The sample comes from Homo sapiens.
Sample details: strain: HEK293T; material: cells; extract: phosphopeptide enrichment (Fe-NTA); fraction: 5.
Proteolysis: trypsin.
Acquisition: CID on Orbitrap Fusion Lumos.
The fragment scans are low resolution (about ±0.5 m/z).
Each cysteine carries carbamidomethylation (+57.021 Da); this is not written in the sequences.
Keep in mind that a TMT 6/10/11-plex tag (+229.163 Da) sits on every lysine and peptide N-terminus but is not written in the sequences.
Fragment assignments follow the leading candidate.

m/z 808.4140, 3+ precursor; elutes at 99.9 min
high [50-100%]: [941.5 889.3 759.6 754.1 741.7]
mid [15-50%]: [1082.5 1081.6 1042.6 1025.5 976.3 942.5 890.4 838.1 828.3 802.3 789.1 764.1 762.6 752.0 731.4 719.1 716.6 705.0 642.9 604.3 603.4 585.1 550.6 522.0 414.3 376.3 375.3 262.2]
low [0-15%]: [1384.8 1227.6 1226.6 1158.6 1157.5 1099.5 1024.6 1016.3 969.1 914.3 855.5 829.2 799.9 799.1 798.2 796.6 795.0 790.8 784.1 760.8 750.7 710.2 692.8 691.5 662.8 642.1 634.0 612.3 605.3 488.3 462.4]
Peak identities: y2 +SR at 262.2 | y3 +L at 375.3 | y4 +L at 488.3 | y5 +D at 603.4 | y6 +Q at 731.4 | y8 +SA at 889.3 | y10 +PI at 1099.5 | y10++ at 550.6 | y11++ +S[Phospho] at 634.0 | y12++ +D at 691.5 | y13++ +T at 741.7 | b2 +AI at 414.3 | b4 +PT at 612.3 | b6 +ES at 828.3 | b7 +I at 941.5 | b8 +T at 1042.6 | b8++ at 522.0 | b9 +D at 1157.5 | b18++ at 1081.6 | y11-H3PO4++ at 585.1 | b8-H2O at 1024.6 | b12-H3PO4++ at 719.1 | b13-H3PO4++ at 762.6 | b14-H2O++ at 838.1 | b10++ or b11-H3PO4++ at 662.8 | b14-H3PO4++ or y14++ at 798.2 | y8 iso1 at 890.4 | b7 iso1 at 942.5 | b9 iso1 at 1158.6
Possible identities:
* AIPTESITDS[Phospho]PISAQDLLSR 99%
Modifications: phosphorylation on S10; Elemental formula: C98[13C]4H173N25[15N]O39P; Precursor mass error: +0.3 ppm; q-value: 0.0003; Protein match: Zinc finger protein 282 (ZNF282, Q9UDV7); Location: 310-329; Order taken from the database: A1-I2, P3-T4, E5-S6, P11-I12, S13-A14, S19-R20